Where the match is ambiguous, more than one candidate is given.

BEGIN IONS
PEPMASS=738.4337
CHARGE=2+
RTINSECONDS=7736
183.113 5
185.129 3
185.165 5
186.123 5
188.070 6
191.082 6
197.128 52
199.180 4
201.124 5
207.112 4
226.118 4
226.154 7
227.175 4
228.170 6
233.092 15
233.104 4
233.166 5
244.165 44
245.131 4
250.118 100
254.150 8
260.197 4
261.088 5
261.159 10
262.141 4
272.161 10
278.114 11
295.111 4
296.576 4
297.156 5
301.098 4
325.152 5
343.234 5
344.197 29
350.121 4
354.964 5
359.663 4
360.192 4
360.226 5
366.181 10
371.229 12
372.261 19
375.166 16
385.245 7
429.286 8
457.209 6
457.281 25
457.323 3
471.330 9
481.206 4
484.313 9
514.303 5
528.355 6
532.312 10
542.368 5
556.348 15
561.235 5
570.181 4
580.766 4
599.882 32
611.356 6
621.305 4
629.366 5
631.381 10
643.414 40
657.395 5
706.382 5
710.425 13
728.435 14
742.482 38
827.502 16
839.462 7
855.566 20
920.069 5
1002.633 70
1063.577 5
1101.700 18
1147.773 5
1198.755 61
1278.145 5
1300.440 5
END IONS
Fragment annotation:
183.113 VT-H2O internal
197.128 PV internal
201.124 VT internal
226.154 y2-H2O+
228.170 VK internal
233.166 FL-CO internal
244.165 y2+
250.118 a2+
254.150 VTA-H2O internal
261.088 b2-NH3+
261.159 FL internal
272.161 VTA internal
278.114 b2+
344.197 PVF internal
360.192 YPV internal
360.226 VFL internal
371.229 VTAV internal
372.261 y3+
375.166 b3+
385.245 LVTA internal
457.209 b4-NH3+
457.281 PVFL internal
471.330 y4+
542.368 y5+
556.348 PVFLV internal
599.882 y11++
621.305 b5+
643.414 y6+
657.395 PVFLVT internal
742.482 y7+
855.566 y8+
1002.633 y9+
1101.700 y10+
1198.755 y11+
Ranked matches:
1) NYPVFLVTAVKPK (very high, 99%)
Molecular formula: C72H114N16O17; Intensity explained: 72%; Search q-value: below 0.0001; Precursor neutral mass: 1474.853 Da

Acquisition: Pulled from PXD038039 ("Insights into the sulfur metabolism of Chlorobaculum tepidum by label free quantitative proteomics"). The analysed material came from Chlorobaculum tepidum TLS. The sample: material: whole cell lysate; time: 40 hours post incubation. Digested with trypsin. Fragmentation method: HCD.